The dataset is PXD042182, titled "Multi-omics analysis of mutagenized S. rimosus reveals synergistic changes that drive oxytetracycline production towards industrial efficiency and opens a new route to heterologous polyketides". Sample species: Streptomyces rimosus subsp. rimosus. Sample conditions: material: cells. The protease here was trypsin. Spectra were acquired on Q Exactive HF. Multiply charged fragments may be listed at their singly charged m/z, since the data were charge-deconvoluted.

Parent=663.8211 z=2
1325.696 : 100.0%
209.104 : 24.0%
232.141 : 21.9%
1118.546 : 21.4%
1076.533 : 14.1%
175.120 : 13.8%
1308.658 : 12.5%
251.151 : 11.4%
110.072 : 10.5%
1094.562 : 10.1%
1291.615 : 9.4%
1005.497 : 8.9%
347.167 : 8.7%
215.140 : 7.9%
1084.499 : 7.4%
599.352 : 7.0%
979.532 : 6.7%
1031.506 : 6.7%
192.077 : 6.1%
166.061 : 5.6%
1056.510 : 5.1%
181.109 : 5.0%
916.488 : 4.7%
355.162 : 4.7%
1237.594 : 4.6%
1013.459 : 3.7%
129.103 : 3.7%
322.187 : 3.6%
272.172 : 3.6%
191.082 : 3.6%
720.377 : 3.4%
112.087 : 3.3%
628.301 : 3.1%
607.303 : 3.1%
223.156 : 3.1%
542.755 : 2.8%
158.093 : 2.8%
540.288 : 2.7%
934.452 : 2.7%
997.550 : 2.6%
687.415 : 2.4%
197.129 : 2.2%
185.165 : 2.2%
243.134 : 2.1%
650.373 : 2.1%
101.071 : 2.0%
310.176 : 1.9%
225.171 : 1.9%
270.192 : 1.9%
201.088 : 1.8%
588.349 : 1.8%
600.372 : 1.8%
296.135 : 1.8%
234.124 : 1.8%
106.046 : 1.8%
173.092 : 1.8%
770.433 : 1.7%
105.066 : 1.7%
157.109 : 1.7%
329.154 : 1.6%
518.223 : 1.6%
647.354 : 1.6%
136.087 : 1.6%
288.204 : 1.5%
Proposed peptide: AHSDGGDVGVTVGR, 99%
Modifications: none
Elemental formula: C53H87N19O21
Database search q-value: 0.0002
Protein match: DUF4097 domain-containing protein (SRIMR7_28150, A0ABY3Z985)
Explained peaks:
110.072 Imm-H
112.087 Imm-R-NH3
157.109 y1-H2O
158.093 y1-NH3
175.120 y1
181.109 a2
209.104 b2
232.141 y2
296.135 b3
588.349 y6
628.301 y13²⁺
687.415 y7
916.488 y10
1031.506 y11
1118.546 y12
1237.594 y13-H2O